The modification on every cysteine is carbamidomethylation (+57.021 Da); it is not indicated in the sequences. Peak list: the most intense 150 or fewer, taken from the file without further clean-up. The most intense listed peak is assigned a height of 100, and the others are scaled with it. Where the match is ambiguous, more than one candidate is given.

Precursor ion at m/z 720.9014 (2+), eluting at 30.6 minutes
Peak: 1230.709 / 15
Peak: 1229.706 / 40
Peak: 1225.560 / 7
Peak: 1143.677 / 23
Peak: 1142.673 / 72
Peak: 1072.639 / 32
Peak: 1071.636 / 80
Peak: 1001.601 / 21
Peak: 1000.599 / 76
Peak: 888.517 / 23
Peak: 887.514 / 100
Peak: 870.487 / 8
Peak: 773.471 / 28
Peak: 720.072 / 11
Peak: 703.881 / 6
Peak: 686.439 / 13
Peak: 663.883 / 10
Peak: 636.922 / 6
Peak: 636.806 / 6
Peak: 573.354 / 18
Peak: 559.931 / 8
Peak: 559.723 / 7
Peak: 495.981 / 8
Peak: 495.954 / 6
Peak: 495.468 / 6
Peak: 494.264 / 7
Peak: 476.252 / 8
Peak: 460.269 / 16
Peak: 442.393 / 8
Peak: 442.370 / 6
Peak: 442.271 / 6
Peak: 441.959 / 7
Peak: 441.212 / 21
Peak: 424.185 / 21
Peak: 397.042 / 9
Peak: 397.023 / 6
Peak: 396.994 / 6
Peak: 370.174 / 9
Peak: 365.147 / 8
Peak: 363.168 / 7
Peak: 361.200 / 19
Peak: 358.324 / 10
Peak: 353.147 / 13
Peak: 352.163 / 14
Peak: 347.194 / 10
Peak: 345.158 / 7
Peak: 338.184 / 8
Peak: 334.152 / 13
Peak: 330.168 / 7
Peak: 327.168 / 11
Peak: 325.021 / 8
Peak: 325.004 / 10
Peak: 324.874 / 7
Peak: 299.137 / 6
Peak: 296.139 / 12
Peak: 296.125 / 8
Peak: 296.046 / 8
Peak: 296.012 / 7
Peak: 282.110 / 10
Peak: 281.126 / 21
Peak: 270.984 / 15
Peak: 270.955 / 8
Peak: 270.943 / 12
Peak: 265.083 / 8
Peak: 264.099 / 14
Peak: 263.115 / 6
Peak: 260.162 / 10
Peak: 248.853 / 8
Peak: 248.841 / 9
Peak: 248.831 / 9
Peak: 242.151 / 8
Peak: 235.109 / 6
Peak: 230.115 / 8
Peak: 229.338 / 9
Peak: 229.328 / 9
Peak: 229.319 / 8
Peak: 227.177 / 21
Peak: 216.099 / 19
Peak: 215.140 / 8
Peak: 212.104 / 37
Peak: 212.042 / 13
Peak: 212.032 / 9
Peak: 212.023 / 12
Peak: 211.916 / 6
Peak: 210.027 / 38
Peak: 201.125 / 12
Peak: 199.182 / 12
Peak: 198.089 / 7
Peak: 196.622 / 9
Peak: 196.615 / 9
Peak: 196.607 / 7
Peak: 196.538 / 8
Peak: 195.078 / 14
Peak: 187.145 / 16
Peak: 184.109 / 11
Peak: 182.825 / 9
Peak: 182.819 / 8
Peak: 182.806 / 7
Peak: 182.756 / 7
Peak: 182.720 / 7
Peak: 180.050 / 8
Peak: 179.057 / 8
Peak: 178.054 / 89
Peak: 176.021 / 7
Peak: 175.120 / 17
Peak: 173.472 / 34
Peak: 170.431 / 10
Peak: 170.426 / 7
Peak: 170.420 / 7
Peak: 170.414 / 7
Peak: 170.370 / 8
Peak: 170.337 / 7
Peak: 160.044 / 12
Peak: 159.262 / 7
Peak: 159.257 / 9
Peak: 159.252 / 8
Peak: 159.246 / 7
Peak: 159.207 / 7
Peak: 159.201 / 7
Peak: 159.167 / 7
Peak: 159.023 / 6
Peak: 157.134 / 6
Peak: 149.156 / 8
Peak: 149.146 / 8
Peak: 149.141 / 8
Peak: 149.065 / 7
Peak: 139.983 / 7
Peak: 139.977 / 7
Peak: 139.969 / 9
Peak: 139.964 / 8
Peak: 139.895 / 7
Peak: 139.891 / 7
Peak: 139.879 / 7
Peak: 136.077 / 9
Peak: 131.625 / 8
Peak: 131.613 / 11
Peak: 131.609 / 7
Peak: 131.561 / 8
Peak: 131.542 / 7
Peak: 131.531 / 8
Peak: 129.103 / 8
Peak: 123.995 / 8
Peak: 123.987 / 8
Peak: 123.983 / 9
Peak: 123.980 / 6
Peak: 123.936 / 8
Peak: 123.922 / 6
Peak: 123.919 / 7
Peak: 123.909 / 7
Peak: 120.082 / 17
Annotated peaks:
887.514 → y7
1071.636 → y9
1000.599 → y8
1142.673 → y10
1229.706 → y11
212.104 → b2
1072.639 → y9 isotope
773.471 → y6
888.517 → y7 isotope
1143.677 → y10 isotope
441.212 → b5
1001.601 → y8 isotope
281.126 → b3-H2O
424.185 → b5-NH3
227.177 → internal LL
361.200 → y2
573.354 → y4
175.120 → y1
460.269 → y3
1230.709 → y11 isotope
352.163 → b4-H2O
195.078 → b2-NH3
353.147 → b4-NH3
686.439 → y5
201.125 → internal SL
199.182 → internal LL-CO
327.168 → internal PSAA
184.109 → a2
663.883 → y12++
282.110 → b3-NH3
370.174 → b4
230.115 → internal SAA
870.487 → y7-NH3
299.137 → b3
Best hit: NPSAAINSLLVWR
Chance of being right: 99%
Chemical formula: C65H105N19O18; Share of listed intensity explained: 44%; Cleavages seen: 12 of 12; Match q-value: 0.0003; Protein match: Hydrazine synthase subunit alpha (kuste2861, Q1Q0T2); Observed mass: 1439.788 Da; Order taken from the database: none

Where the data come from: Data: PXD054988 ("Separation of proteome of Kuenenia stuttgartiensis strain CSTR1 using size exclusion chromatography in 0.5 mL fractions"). Taxonomy: Candidatus Kuenenia stuttgartensis. Experimental condition: run type: fraction series; strain: CSTR1; material: cell extract; extract: size exclusion fraction F18 (0.5 mL); fraction: F18. Peptides were produced with trypsin as the protease. Mass spectrometer: Orbitrap Fusion. Fragmentation method: HCD.